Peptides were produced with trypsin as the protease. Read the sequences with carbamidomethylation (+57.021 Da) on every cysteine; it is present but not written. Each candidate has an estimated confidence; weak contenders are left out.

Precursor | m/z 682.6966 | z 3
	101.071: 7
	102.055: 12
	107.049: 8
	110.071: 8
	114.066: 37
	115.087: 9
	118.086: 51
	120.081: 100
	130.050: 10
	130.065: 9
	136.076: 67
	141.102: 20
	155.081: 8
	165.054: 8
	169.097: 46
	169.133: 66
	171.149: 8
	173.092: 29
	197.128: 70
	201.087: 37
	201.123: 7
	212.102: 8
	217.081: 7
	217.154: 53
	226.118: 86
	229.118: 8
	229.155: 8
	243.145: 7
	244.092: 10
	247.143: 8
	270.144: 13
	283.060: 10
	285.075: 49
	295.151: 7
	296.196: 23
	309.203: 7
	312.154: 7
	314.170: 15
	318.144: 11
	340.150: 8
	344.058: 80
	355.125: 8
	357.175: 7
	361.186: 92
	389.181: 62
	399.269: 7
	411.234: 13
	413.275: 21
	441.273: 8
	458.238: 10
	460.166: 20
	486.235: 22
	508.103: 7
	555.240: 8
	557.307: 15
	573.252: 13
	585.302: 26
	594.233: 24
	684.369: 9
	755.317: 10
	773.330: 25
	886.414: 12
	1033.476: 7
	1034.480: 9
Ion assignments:
y_1 +V	118.086
y_2 +V	217.154
y_4 +PV	413.275
b_2 +AE	201.087
b_3 +L	314.170
b_7	773.330
b_8 +I	886.414
b_9 +F	1033.476
b_7-H2O	755.317
a_2	173.092
internal PAG	226.118
internal PVV	296.196
internal GYP	318.144
internal QDI	357.175
internal PAGY	389.181
internal SEQD	460.166
internal PAGYP	486.235
internal PAGYPV	585.302
Q immonium	101.071
E immonium	102.055
F immonium	120.081
Y immonium	136.076
Likeliest peptide: AELSEQDIFVIPAGYPVVV (confidence 90%)
Mods: none | Error: -2.0 ppm | Cleavages seen: 8 of 18 | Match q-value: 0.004 | Peptide ends: one end was not made by the enzyme